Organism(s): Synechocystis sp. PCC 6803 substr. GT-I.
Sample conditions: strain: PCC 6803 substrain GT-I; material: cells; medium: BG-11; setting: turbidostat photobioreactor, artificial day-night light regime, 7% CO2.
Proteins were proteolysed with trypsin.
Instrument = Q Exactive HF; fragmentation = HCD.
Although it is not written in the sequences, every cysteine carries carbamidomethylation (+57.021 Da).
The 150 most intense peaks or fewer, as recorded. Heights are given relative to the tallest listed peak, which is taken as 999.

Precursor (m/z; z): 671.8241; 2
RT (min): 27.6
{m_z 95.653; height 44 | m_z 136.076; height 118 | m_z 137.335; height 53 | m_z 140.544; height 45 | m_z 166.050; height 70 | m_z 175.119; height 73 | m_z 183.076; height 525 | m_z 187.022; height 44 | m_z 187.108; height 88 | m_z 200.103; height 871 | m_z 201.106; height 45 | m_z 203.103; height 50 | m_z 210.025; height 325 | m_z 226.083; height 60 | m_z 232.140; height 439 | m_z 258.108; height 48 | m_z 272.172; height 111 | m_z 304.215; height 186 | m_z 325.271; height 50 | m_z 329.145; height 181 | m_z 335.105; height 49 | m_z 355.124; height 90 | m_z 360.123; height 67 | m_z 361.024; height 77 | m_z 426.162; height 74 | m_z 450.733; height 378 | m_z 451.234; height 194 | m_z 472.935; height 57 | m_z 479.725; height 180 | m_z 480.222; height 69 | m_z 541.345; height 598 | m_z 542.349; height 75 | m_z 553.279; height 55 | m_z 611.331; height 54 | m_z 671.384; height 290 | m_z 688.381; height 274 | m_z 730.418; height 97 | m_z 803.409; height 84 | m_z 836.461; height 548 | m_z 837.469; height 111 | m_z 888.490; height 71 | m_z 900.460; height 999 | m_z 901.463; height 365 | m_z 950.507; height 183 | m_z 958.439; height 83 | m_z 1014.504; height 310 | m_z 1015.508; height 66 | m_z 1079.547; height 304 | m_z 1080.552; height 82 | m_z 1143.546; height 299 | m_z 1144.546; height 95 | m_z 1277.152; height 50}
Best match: AQENPDM(+15.99)PLVGR
ID confidence: 0.99
Other contenders: none
PTMs: oxidation on M7
Monoisotopic mass: 1341.6347 Da
Explained intensity: 75%
Cleavages seen: 8 of 11
From protein: PilJ protein (pilJ, P73173)
Location: 474-485
Taxon: Synechocystis sp.
Stretches of unproven order: A1-Q2, P8-V10
What each peak is: 175.119 [y1 +R]; 232.140 [y2 +G]; 541.345 [y5 +PLV]; 688.381 [y6 +M(+15.99)]; 803.409 [y7 +D]; 900.460 [y8 +P]; 450.733 [y8++]; 1014.504 [y9 +N]; 1143.546 [y10 +E]; 200.103 [b2 +AQ]; 329.145 [b3 +E]; 836.461 [y8-CH4SO]; 950.507 [y9-CH4SO]; 1079.547 [y10-CH4SO]; 183.076 [b2-NH3]; 426.162 [b4-NH3]; 258.108 [int(QE)]; 360.123 [int(PDM(+15.99))]; 201.106 [b2 isotope]; 451.234 [y8++ isotope]; 542.349 [y5 isotope]; 837.469 [y8-CH4SO isotope]; 901.463 [y8 isotope]; 1015.508 [y9 isotope]; 1080.552 [y10-CH4SO isotope]; 1144.546 [y10 isotope]